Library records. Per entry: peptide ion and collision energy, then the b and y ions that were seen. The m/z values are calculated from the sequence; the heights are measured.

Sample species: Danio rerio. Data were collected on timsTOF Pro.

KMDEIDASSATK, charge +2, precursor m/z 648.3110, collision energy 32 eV
248.1605 / 424 = y2
260.1427 / 198 = b2
319.1976 / 283 = y3
504.2122 / 170 = b4
564.2988 / 189 = y6
617.2963 / 528 = b5
679.3257 / 471 = y7
732.3232 / 377 = b6
792.4098 / 405 = y8
803.3604 / 85 = b7
890.3924 / 198 = b8
921.4524 / 999 = y9
977.4244 / 85 = b9
1036.4794 / 198 = y10
1048.4615 / 189 = b10
1167.5198 / 94 = y11

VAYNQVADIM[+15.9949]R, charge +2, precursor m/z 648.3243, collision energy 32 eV
322.1544 / 432 = y2
334.1761 / 144 = b3
435.2384 / 273 = y3
448.2191 / 547 = b4
550.2654 / 994 = y4
576.2776 / 338 = b5
621.3025 / 999 = y5
675.3461 / 234 = b6
720.3709 / 149 = y6
746.3832 / 109 = b7
848.4294 / 45 = y7
861.4101 / 214 = b8
962.4724 / 273 = y8
1125.5358 / 60 = y9

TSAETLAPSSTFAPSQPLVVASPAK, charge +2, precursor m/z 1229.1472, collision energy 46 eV
315.2027 / 292 = y3
389.1667 / 213 = b4
402.2347 / 122 = y4
473.2718 / 79 = y5
490.2144 / 213 = b5
572.3402 / 244 = y6
603.2985 / 639 = b6
671.4086 / 158 = y7
674.3356 / 999 = b7
771.3883 / 146 = b8
858.4203 / 311 = b9
881.5455 / 201 = y9
945.4524 / 110 = b10
1046.5000 / 79 = b11
1193.5685 / 481 = b12
1193.6888 / 134 = y12
1264.6056 / 61 = b13
1264.7260 / 134 = y13
1411.7944 / 146 = y14
1512.8420 / 292 = y15

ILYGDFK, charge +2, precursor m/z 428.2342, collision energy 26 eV
227.1754 / 102 = b2
294.1812 / 999 = y2
409.2082 / 409 = y3
466.2296 / 668 = y4
629.2930 / 867 = y5
709.3555 / 141 = b6
742.3770 / 317 = y6